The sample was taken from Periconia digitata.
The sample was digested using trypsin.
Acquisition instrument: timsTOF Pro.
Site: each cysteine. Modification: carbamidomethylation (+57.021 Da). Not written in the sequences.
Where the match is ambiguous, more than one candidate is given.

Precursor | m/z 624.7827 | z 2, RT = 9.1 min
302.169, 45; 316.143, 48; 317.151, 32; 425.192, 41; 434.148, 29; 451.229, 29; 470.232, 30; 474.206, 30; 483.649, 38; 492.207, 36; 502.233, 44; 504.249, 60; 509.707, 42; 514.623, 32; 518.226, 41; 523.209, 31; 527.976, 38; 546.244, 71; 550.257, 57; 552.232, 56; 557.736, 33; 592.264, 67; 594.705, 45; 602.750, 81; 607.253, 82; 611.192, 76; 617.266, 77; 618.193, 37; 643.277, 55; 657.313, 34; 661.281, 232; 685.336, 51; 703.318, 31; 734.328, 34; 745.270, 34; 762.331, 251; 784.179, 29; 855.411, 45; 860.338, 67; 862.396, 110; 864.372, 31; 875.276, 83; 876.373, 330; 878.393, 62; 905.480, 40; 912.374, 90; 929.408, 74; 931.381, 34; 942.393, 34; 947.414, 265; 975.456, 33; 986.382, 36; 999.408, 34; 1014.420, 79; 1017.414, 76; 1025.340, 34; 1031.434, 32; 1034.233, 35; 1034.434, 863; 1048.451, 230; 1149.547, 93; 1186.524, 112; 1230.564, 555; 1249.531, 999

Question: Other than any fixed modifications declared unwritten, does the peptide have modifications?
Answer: No, nothing to report.

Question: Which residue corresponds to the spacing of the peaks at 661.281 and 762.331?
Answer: Subtraction gives 101.050, which matches the residue mass of threonine (T) (101.048).

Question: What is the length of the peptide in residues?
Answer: Peptide length = 12 residues.

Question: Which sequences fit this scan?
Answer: TLSANTDGAQDR
Confidence: secure

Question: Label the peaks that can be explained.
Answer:
661.281  y6
762.331  y7
876.373  y8
947.414  y9
474.206  y9^2
1034.434  y10
302.169  b3
703.318  b7
643.277  y6-18
929.408  y9-18
1017.414  y10-17
942.393  b10-17

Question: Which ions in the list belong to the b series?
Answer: b3 and b7.

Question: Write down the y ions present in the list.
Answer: y6, y7, y8, y9 and y10.